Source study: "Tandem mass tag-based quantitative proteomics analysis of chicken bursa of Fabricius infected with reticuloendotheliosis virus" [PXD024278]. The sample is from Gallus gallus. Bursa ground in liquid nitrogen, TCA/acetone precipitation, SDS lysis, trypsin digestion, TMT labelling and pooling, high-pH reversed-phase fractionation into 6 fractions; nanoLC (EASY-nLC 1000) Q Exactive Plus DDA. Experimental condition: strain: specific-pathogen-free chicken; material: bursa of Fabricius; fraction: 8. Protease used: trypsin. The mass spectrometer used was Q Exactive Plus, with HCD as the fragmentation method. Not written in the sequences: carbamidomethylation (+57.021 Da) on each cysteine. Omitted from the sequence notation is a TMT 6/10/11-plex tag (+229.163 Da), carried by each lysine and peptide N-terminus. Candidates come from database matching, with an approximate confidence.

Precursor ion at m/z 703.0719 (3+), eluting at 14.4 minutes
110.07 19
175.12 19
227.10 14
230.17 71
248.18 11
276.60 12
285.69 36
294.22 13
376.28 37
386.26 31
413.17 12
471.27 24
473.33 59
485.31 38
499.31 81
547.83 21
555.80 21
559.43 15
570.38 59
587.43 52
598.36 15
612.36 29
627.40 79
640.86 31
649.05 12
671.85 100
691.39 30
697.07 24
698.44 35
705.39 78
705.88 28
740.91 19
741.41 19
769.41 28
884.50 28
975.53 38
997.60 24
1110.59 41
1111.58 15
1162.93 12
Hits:
- KPSPEPEGEAGPPK | 0.99
Modifications: only the fixed ones; Calculated mass: 2106.1930 Da; Bonds covered: 11 of 13
Annotation: int. PE = 227.10 | tag ion = 230.17 | y3++ = 285.69 | b1++ = 294.22 | y1 = 376.28 | b3++ = 386.26 | int. EPEG = 413.17 | y2 = 473.33 | b5++ = 499.31 | b6++ = 547.83 | y9++ = 555.80 | a1 = 559.43 | y3 = 570.38 | b1 = 587.43 | b7++ = 612.36 | y4 = 627.40 | b8++ = 640.86 | parent-H2O+++ = 697.07 | y5 = 698.44 | b9++ = 705.39 | b10++ = 740.91 | b10++ M+1 = 741.41 | b11++ = 769.41 | y7 = 884.50 | b5 = 997.60 | y9 = 1110.59